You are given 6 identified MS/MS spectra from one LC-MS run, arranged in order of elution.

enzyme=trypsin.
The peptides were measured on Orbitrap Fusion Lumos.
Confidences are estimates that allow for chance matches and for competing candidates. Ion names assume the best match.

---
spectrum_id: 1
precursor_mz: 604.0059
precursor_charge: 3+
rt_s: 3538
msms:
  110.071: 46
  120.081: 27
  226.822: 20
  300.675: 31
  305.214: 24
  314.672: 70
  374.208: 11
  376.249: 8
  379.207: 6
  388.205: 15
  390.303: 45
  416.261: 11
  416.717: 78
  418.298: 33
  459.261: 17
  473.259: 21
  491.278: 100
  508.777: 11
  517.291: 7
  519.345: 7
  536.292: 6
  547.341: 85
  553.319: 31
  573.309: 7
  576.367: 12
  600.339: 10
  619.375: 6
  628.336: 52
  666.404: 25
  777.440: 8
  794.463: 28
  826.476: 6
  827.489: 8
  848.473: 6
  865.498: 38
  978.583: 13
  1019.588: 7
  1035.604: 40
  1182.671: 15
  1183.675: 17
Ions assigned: 416.26 -> y3, 553.32 -> y4, 666.40 -> y5, 794.46 -> y6, 865.50 -> y7, 978.58 -> y8, 1035.60 -> y9, 1182.67 -> y10, 376.25 -> b1, 491.28 -> b2, 628.34 -> b3, 314.67 -> b3^2, 388.21 -> b4^2, 416.72 -> b5^2, 473.26 -> b6^2, 508.78 -> b7^2, 536.29 -> y4-NH3, 777.44 -> y6-NH3, 848.47 -> y7-NH3, 600.34 -> a3, 379.21 -> internal QLH, 110.07 -> Imm-H, 120.08 -> Imm-F, 305.21 -> tag ion, 1183.68 -> y10 13C
Match: [TMTpro]-ADHFGLAQLHQLR
Confidence: firm
Lower-ranked matches: none
Calculated monoisotopic mass: 1808.9970 Da
Backbone bonds with an ion: 10 of 12
Observed mass: 1808.996 Da
Order taken from the database: Q11-R13

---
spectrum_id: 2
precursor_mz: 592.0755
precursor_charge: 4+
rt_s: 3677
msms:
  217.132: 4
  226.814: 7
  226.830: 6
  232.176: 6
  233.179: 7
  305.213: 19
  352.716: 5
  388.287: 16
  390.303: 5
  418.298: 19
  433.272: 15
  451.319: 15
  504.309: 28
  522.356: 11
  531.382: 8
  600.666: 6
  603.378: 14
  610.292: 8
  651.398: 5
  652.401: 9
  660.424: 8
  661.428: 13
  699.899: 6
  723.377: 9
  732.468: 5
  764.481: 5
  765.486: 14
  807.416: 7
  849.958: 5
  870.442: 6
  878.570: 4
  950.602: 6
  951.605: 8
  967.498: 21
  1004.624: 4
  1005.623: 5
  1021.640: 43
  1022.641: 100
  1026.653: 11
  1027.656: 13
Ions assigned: 610.29 -> y5, 723.38 -> y6, 870.44 -> y7, 967.50 -> y8, 433.27 -> b1, 504.31 -> b2, 603.38 -> b3, 699.90 -> b7^2, 305.21 -> tag ion
Match: [TMTpro]-QAVTM[Oxidation]DK[TMTpro]PFLNAYSR
Confidence: firm
Lower-ranked matches: none
Calculated monoisotopic mass: 2364.2757 Da
Backbone bonds with an ion: 7 of 14
Observed mass: 2364.273 Da
Order taken from the database: T4-K7, N11-R15

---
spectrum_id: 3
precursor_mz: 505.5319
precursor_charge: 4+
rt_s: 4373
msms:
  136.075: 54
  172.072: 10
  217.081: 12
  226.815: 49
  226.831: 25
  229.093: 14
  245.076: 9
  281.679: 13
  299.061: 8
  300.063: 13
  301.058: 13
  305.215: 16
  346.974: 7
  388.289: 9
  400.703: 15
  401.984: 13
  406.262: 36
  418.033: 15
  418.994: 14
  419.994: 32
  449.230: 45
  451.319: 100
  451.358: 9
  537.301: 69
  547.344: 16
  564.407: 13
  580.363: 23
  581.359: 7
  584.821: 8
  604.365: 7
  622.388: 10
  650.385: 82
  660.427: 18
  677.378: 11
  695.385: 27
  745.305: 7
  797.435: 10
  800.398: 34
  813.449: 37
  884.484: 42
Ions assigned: 451.32 -> y1, 580.36 -> y2, 695.39 -> y3, 406.26 -> b1, 537.30 -> b2, 650.39 -> b3, 813.45 -> b4, 884.48 -> b5, 281.68 -> y2-H2O^2, 677.38 -> y3-H2O, 622.39 -> a3, 172.07 -> internal NG, 217.08 -> internal DE-CO, 229.09 -> internal NGG, 245.08 -> internal DE, 136.08 -> Imm-Y, 305.22 -> tag ion
Match: [TMTpro]-TMLYAINGGVDEK[TMTpro]
Confidence: firm
Lower-ranked matches: none
Calculated monoisotopic mass: 2018.1004 Da
Backbone bonds with an ion: 8 of 12
Observed mass: 2018.098 Da
Order taken from the database: I6-V10

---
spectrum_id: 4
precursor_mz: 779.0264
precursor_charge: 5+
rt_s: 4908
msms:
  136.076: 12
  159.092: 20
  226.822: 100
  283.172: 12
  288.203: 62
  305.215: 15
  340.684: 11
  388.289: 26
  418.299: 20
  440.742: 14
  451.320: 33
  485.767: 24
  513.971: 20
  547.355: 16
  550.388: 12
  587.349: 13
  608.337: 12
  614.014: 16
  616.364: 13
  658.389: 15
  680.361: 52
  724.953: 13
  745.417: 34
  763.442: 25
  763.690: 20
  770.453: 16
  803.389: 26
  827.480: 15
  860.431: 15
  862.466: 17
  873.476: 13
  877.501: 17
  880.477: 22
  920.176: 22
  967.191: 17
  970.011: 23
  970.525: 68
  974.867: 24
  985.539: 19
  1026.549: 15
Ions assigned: 288.20 -> y2, 587.35 -> y5, 658.39 -> y6, 745.42 -> y7, 873.48 -> y8, 970.53 -> y9, 485.77 -> y9^2, 970.01 -> y14^2, 1026.55 -> y15^2, 418.30 -> b1, 680.36 -> b3, 880.48 -> b5, 770.45 -> b8^2, 827.48 -> b9^2, 920.18 -> b15^3, 616.36 -> b3-CH4SO, 862.47 -> b5-H2O, 547.36 -> internal NK[TMTpro], 136.08 -> Imm-Y, 159.09 -> Imm-W, 305.22 -> tag ion
Match: [TMTpro]-LM[Oxidation]DLSINK[TMTpro]NWIDK[TMTpro]EEYPQSAAIDLR
Confidence: firm
Lower-ranked matches: none
Calculated monoisotopic mass: 3890.1070 Da
Backbone bonds with an ion: 14 of 24
Observed mass: 3890.096 Da
Order taken from the database: M2-D3, L4-S5, I6-K8, D12-E15, A21-D23, L24-R25

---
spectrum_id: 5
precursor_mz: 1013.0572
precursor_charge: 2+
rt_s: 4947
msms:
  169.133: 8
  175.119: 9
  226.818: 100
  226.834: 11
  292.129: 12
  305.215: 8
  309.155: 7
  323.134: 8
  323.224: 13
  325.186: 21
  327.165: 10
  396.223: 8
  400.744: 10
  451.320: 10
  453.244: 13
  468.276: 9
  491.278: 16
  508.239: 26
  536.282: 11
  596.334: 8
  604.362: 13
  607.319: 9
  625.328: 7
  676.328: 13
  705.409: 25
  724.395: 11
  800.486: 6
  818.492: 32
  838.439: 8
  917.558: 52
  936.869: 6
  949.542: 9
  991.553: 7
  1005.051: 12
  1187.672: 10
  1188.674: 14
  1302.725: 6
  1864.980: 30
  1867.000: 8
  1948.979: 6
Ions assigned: 175.12 -> y1, 991.55 -> y9, 1187.67 -> y11, 468.28 -> b1, 596.33 -> b2, 724.40 -> b3, 838.44 -> b4, 305.22 -> tag ion, 1188.67 -> y11 13C
Match: [TMTpro]-YQQNPVTGGLIFIDR
Confidence: good
Lower-ranked matches: none
Calculated monoisotopic mass: 2024.1016 Da
Backbone bonds with an ion: 6 of 14
Observed mass: 2024.100 Da
Order taken from the database: P5-V6, T7-D14

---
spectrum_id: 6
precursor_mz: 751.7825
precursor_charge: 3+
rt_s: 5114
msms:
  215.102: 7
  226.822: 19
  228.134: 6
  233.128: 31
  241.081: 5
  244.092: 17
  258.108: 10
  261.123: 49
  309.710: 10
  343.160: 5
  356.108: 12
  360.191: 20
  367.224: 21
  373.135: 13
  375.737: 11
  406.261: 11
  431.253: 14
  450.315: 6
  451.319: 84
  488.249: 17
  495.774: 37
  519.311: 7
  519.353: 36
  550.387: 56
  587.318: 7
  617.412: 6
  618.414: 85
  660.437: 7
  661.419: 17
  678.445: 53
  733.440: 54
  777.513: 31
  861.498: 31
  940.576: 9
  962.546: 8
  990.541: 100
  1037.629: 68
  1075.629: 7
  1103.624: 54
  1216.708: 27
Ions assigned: 451.32 -> y1, 550.39 -> y2, 678.45 -> y3, 777.51 -> y4, 940.58 -> y5, 1037.63 -> y6, 406.26 -> b1, 618.41 -> b3, 733.44 -> b4, 861.50 -> b5, 990.54 -> b6, 1103.62 -> b7, 1216.71 -> b8, 660.44 -> y3-H2O, 661.42 -> y3-NH3, 962.55 -> a6, 1075.63 -> a7, 215.10 -> internal VD, 228.13 -> internal VQ, 233.13 -> internal PY-CO, 244.09 -> internal DQ, 258.11 -> internal QE, 261.12 -> internal PY, 343.16 -> internal VDQ, 360.19 -> internal PYV, 373.14 -> internal DQE, 488.25 -> internal PYVQ, 587.32 -> internal PYVQV
Match: [TMTpro]-TIVDQELLPYVQVK[TMTpro]
Confidence: firm
Lower-ranked matches: none
Calculated monoisotopic mass: 2252.3277 Da
Backbone bonds with an ion: 12 of 13
Observed mass: 2252.326 Da
Order taken from the database: I2-V3